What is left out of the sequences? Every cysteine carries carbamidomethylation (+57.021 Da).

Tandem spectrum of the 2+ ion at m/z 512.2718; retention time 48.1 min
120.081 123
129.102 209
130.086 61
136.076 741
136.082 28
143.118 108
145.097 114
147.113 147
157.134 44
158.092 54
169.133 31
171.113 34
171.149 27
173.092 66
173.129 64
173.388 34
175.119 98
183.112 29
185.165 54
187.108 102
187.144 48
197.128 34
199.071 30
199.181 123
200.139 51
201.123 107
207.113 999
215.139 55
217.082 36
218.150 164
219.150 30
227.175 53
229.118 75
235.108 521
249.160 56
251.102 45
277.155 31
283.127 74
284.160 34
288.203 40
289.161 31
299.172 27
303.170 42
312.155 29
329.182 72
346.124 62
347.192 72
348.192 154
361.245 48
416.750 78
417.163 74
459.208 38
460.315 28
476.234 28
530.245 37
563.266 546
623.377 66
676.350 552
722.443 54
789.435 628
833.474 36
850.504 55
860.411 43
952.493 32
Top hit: AYLISEEAK
Est. probability: 0.99
Mods: none; Molecular formula: C46H74N10O16; Mass error: +0.6 ppm; Matched intensity: 73%; Cleavages seen: 8 of 8; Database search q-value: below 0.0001; Order not shown by the fragments: none
Identified fragments: a2 at 207.113 | imm(Y) at 136.076 | y7 at 789.435 | y6 at 676.350 | y5 at 563.266 | b2 at 235.108 | y1-18 at 129.102 | y2 at 218.150 | b3 at 348.192 | y1 at 147.113 | LI-28 internal at 199.181 | y2-17 at 201.123 | SEEA internal at 417.163 | y3-18 at 329.182 | y3 at 347.192 | SEE internal at 346.124 | y1-17 at 130.086 | YL-28 internal at 249.160 | LI internal at 227.175 | y2-18 at 200.139 | y4-17 at 459.208 | SE internal at 217.082 | y8 at 952.493 | YL internal at 277.155 | SE-18 internal at 199.071 | y4 at 476.234

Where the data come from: Enzyme used for proteolysis: trypsin. The instrument was Orbitrap Fusion, and the fragmentation method was HCD.